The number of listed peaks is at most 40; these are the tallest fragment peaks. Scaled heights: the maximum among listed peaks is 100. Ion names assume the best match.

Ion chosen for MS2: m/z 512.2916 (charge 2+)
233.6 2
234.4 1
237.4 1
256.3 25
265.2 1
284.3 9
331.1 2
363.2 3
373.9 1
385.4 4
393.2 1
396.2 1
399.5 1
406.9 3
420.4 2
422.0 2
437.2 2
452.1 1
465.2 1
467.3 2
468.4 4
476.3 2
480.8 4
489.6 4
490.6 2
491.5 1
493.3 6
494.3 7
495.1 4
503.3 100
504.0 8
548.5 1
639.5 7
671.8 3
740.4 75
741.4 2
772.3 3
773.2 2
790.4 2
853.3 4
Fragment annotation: 363.2: y(3) +ESK | 639.5: y(5) +YL | 740.4: y(6) +T | 853.3: y(7) +L | 284.3: b(2) +[Carbamidomethyl]-LL | 385.4: b(3) +T | 790.4: b(6) +YLE | 772.3: b(6)-H2O | 256.3: a(2) | 503.3: parent-H2O^2+ | 741.4: y(6) 13C | 773.2: b(6)-H2O 13C
Hits: {"[Carbamidomethyl]-LLTYLESK": 0.85}
PTMs: carbamidomethylation on the N-terminus | Calculated monoisotopic mass: 1022.5648 Da | Bonds covered: 5 of 7 | Source protein: chitin deacetylase (M408DRAFT_16846, A0A0C3B5V2) | Location: 121-128 | Taxon: Serendipita vermifera | Observed mass: 1022.569 Da | Stretches of unproven order: Y4-L5, S7-K8

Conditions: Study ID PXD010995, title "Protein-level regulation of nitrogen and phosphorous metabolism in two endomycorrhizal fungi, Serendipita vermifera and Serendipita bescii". The sample analysed here came from Serendipita vermifera MAFF 305830. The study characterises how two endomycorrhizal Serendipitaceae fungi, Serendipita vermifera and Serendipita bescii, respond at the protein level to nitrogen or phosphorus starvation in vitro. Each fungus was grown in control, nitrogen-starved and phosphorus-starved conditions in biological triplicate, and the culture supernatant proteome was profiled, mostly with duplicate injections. Protein digestion was performed with trypsin. Fragment tolerance: 0.5 m/z.